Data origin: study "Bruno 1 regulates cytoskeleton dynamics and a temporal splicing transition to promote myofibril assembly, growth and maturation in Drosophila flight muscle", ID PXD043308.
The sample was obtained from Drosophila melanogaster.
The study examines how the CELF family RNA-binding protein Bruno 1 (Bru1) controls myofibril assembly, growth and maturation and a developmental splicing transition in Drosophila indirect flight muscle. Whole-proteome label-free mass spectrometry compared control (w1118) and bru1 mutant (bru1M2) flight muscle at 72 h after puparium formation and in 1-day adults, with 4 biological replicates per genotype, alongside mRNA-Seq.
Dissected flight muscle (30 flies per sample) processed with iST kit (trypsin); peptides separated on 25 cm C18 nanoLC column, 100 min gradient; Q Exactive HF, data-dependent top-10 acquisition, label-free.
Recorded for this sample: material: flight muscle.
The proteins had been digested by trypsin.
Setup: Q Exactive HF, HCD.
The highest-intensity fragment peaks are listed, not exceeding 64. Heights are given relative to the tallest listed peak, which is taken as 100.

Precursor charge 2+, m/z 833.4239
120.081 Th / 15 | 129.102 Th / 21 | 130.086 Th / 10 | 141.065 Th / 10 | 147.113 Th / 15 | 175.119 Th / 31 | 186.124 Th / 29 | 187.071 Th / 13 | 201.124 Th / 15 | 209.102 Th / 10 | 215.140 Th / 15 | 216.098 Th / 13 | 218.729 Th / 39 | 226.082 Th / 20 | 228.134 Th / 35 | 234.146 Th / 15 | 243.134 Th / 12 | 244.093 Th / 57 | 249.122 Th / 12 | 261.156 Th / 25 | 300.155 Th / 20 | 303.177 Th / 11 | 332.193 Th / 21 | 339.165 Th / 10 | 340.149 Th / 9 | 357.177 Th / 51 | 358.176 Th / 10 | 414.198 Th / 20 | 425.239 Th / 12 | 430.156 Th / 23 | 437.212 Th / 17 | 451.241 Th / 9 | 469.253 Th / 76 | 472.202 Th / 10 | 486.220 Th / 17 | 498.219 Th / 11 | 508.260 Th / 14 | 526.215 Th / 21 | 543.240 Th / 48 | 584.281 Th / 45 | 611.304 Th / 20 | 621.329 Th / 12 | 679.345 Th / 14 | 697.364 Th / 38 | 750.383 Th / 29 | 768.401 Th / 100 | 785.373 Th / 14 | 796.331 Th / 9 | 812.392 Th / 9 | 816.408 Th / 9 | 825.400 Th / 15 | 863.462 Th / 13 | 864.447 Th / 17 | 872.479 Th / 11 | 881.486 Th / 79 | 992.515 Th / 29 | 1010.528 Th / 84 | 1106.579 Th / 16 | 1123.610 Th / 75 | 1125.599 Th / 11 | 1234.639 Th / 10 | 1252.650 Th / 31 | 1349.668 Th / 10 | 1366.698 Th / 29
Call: ADINELEIALDHANK (0.99)
PTMs: none
Elemental formula: C71H116N20O26
Theoretical neutral mass: 1664.8370 Da
Precursor mass error: -2.2 ppm
Explained intensity: 74%
Bond coverage: 13 of 14
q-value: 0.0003
Specificity: one end was not made by the enzyme
Residues the ladder does not order: A1-D2
Peak identities:
y1-H2O	129.102
y1-NH3	130.086
y1	147.113
b2	187.071
int(HA)	209.102
int(EL-CO)	215.140
int(NE-CO)	216.098
int(NE-H2O)	226.082
int(IN)	228.134
int(EL)	243.134
int(NE)	244.093
y2	261.156
b3	300.155
y3	332.193
int(INE-H2O)	339.165
int(INE)	357.177
b4	414.198
int(ALDH)	437.212
y4-H2O	451.241
y4	469.253
int(DINE)	472.202
int(NELE)	486.220
b5-NH3	526.215
b5	543.240
y5	584.281
y6	697.364
y7-H2O	750.383
y7	768.401
b7	785.373
y8	881.486
y9-H2O	992.515
y9	1010.528
y10-NH3	1106.579
y10	1123.610
y11-H2O	1234.639
y11	1252.650
y12-NH3	1349.668
y12	1366.698